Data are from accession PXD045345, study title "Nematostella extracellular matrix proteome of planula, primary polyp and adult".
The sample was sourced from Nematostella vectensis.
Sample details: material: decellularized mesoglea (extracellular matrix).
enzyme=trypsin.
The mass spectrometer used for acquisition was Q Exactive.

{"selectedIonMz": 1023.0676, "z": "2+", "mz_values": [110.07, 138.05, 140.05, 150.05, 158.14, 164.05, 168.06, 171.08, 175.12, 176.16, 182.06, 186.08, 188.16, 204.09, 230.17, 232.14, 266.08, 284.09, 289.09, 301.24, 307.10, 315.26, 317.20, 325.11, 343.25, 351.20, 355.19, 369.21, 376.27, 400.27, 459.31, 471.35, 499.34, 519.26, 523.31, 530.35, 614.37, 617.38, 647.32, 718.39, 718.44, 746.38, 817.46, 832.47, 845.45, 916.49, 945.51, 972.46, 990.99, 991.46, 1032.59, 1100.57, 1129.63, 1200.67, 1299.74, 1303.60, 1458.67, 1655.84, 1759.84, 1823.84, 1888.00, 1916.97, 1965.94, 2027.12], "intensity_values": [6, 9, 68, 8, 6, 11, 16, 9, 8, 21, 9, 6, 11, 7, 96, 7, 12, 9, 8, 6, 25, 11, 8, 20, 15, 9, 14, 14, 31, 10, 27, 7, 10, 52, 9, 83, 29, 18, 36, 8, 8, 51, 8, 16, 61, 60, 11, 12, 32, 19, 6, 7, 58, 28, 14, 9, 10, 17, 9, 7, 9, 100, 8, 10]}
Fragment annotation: {"376.27": "y1", "530.35": "y3", "617.38": "y4", "832.47": "y6", "1032.59": "y8", "1129.63": "y9", "1200.67": "y10", "1299.74": "y11", "317.20": "b1", "519.26": "b3", "647.32": "b4", "746.38": "b5", "845.45": "b6", "916.49": "b7", "1100.57": "b9", "718.39": "a5", "817.46": "a6", "355.19": "int. VAPS", "369.21": "int. APSI", "230.17": "cleaved tag"}
Ranked matches: {"(tmt)-SSDQVVAPSINTSPGK(tmt)": "99%"}
Calculated mass: 2044.1206 Da | Explained intensity: 50% | Bonds covered: 12 of 15 | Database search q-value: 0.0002 | Protein: FUZ/MON1/HPS1 third Longin domain-containing protein (NEMVEDRAFT_v1g117612, A7SGN7) | Protein's organism: Nematostella vectensis | Residues the ladder does not order: S2-D3, N11-T12, P14-G15